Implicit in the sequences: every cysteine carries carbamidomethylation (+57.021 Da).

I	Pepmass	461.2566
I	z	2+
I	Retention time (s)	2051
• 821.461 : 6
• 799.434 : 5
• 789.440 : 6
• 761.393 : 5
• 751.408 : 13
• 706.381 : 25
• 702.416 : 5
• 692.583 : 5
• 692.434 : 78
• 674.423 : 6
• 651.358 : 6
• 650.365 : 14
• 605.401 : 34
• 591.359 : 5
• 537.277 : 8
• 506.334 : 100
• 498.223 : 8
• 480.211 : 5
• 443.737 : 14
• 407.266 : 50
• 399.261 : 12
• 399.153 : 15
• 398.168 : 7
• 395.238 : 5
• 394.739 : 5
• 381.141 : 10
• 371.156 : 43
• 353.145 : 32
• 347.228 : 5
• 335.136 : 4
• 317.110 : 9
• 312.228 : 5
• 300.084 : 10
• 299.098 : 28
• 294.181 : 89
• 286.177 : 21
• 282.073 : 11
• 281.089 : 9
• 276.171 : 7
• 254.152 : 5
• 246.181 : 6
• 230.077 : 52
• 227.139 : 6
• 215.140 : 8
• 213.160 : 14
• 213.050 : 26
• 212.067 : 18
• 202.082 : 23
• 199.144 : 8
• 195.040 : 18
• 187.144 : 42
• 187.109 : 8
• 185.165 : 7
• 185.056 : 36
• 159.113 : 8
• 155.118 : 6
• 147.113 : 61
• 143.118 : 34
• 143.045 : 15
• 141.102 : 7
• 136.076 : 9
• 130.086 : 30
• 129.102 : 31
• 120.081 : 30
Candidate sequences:
- DNSVVLFK [0.99]
Modifications: none
Mass error: +2.1 ppm
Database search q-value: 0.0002
Measured neutral mass: 920.499 Da
Order taken from the database: D1-N2
Annotation: 506.334 -> y4; 294.181 -> y2; 692.434 -> y6; 147.113 -> y1; 230.077 -> b2; 407.266 -> y3; 605.401 -> y5; 129.102 -> y1-H2O; 120.081 -> F immonium; 130.086 -> y1-NH3; 299.098 -> b3-H2O; 213.050 -> b2-NH3; 202.082 -> a2; 286.177 -> int(SVV); 212.067 -> b2-H2O; 399.153 -> b4-NH3; 213.160 -> int(VL); 399.261 -> int(SVVL); 300.084 -> b3-NH3; 317.110 -> b3; 199.144 -> int(VV); 159.113 -> int(SV-CO); 498.223 -> b5-NH3; 187.109 -> int(SV); 398.168 -> b4-H2O; 276.171 -> y2-H2O; 185.165 -> int(VL-CO); 674.423 -> y6-H2O; 394.739 -> y7-H2O²⁺; 312.228 -> int(VVL)

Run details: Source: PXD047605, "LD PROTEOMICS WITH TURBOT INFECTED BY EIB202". Taxonomy: Scophthalmus maximus. The sample: material: liver lipid droplets; time: 48 hours post-injection; treatment: PBS injection (control). Proteolysis was carried out with trypsin. Instrument: Q Exactive HF, HCD.